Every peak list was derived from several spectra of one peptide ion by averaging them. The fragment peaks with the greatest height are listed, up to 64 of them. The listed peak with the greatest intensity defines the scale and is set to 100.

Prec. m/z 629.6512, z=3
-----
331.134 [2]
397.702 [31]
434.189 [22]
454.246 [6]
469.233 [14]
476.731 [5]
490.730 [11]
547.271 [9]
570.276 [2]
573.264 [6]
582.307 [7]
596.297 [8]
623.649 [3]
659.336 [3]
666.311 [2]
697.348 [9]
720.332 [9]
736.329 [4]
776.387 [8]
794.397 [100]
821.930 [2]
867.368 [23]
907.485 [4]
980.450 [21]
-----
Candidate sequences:
* LAMQEFM(+15.99)ILPTGASSFK (85%)
* anything else (15%)
Calculated mass: 1885.9318 Da | Share of listed intensity explained: 73% | Backbone bonds with an ion: 7 of 16 | Protein: Enolase 1 (ENO1, P26301) | Protein positions: 169-185 | Organism: Zea mays
Peak identities:
-----
331.134 [2] "?"
397.702 [31] "y8++"
434.189 [22] "?"
454.246 [6] "y9++"
469.233 [14] "?"
476.731 [5] "?"
490.730 [11] "?"
547.271 [9] "?"
570.276 [2] "?"
573.264 [6] "b5"
582.307 [7] "?"
596.297 [8] "y6"
623.649 [3] "p-H2O+++"
659.336 [3] "?"
666.311 [2] "?"
697.348 [9] "y7"
720.332 [9] "b6"
736.329 [4] "?"
776.387 [8] "y8-H2O"
794.397 [100] "y8"
821.930 [2] "?"
867.368 [23] "b7"
907.485 [4] "y9"
980.450 [21] "b8"
-----

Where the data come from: Source organism: Zea mays. Fragmentation by CID.